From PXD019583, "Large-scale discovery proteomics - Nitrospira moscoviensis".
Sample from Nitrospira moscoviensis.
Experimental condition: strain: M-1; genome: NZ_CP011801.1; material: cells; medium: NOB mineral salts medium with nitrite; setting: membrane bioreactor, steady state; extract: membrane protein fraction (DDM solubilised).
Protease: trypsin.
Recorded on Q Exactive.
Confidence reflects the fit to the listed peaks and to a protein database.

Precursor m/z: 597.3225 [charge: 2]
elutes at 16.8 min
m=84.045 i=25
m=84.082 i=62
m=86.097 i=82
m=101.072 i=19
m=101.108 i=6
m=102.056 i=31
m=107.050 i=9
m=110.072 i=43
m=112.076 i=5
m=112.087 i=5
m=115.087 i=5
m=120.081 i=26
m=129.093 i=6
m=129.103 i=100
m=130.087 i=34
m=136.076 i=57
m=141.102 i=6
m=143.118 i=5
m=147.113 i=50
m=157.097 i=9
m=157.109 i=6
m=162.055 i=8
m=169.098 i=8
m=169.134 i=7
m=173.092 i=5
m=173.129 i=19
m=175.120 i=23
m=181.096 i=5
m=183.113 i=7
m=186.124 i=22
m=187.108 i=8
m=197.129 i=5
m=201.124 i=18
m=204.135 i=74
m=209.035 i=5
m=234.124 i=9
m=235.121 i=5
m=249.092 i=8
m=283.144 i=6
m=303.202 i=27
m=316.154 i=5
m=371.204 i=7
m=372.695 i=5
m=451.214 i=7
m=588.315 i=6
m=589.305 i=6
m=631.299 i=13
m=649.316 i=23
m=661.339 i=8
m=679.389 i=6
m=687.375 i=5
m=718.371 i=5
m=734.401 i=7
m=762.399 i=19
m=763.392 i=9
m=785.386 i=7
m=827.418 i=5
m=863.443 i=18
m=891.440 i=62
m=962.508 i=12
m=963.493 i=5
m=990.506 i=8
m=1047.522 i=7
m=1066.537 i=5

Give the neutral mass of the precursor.
1192.630 Da, which is the difference m/z − 1.00728 multiplied by 2.

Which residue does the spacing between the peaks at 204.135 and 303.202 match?
Peak-to-peak difference 99.067; matches valine (V), residue mass 99.068.

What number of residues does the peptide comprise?
It contains 10 residues.

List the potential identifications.
RYMPTIEVGK (99%)

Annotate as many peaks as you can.
147.113 y1; 204.135 y2; 303.202 y3; 451.214 b3; 649.316 b5; 762.399 b6; 891.440 b7; 990.506 b8; 1047.522 b9; 129.103 y1-H2O; 130.087 y1-NH3; 186.124 y2-H2O; 187.108 y2-NH3; 631.299 b5-H2O; 316.154 b5-H2O^2+; 372.695 b6-H2O^2+; 734.401 a6; 863.443 a7; 962.508 a8; 588.315 precursor-H2O^2+; 157.097 internal-VG; 84.045 immonium E-H2O; 84.082 immonium K-NH3; 86.097 immonium L/I; 101.108 immonium K; 102.056 immonium E; 112.087 immonium R-NH3; 136.076 immonium Y

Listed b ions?
b3, b5, b6, b7, b8 and b9.

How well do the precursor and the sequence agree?
Since the calculated m/z is 597.3210, the error works out to +2.5 ppm.

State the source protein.
Rhamnogalacturonan lyase domain-containing protein (NITMOv2_3655, A0A0K2GHF5), residues 70 to 79.

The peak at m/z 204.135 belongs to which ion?
The ion y2 gives the peak at m/z 204.135; it corresponds to the last 2 residues (GK), charge 1+.